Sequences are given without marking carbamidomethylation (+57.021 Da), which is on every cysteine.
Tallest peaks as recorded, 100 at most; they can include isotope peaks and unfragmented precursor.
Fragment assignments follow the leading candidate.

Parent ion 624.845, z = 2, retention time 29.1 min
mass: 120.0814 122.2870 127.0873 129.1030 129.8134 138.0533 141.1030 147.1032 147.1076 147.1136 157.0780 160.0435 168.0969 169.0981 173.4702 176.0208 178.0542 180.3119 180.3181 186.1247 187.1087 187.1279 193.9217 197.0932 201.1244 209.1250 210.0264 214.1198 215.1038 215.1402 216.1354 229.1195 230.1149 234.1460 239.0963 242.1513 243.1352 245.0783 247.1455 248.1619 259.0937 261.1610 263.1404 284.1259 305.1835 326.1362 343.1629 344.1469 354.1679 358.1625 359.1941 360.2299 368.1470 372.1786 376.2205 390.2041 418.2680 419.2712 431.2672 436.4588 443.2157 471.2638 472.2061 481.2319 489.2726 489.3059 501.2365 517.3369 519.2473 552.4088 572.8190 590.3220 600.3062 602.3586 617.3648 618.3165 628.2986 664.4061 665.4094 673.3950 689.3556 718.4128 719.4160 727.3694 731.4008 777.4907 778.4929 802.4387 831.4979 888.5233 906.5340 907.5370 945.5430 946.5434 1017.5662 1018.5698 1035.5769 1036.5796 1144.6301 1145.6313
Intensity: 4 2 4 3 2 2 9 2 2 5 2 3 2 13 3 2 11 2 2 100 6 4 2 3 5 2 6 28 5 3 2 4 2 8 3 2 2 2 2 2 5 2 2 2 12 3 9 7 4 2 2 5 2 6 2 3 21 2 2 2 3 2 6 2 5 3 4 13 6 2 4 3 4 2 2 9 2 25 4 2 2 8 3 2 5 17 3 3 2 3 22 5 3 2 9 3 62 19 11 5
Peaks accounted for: y1 147.1136 | y2 234.1460 | y3 305.1835 | y4 418.2680 | y5 517.3369 | y6 664.4061 | y7 777.4907 | y8 906.5340 | y9 1035.5769 | b2 214.1198 | b3 343.1629 | b4 472.2061 | y1-H2O 129.1030 | y2-H2O 216.1354 | y8-H2O 888.5233 | y9-H2O 1017.5662 | b2-NH3 197.0932 | b3-NH3 326.1362 | a2 186.1247 | internal VE-CO 201.1244 | internal EI-CO 215.1402 | internal VE 229.1195 | internal EI 243.1352 | internal FV 247.1455 | internal EE 259.0937 | internal IF 261.1610 | internal EEI-H2O 354.1679 | internal VEE 358.1625 | internal IFV 360.2299 | internal EEI 372.1786 | internal EIF 390.2041 | internal FVLA 431.2672 | internal EIFV 489.2726 | internal EEIF 519.2473 | immonium F 120.0814 | a2 M+1 187.1279 | y4 M+1 419.2712 | y6 M+1 665.4094 | y7 M+1 778.4929 | y8 M+1 907.5370 | y9-H2O M+1 1018.5698 | y9 M+1 1036.5796
Candidates, best first:
1. NVEEIFVLASK, 0.99
Chemical formula: C57H93N13O18
Matched intensity: 69%
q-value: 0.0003
Species: Kuenenia stuttgartiensis
Measured neutral mass: 1247.675 Da
Residues the ladder does not order: N1-V2

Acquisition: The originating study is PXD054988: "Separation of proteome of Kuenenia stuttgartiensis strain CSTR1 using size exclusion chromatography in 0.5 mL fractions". Species of origin: Candidatus Kuenenia stuttgartensis. The sample: run type: fraction series; strain: CSTR1; material: cell extract; extract: size exclusion fraction F4 (0.5 mL); fraction: F4. Digestion enzyme: trypsin. Fragmentation: HCD; instrument: Orbitrap Fusion.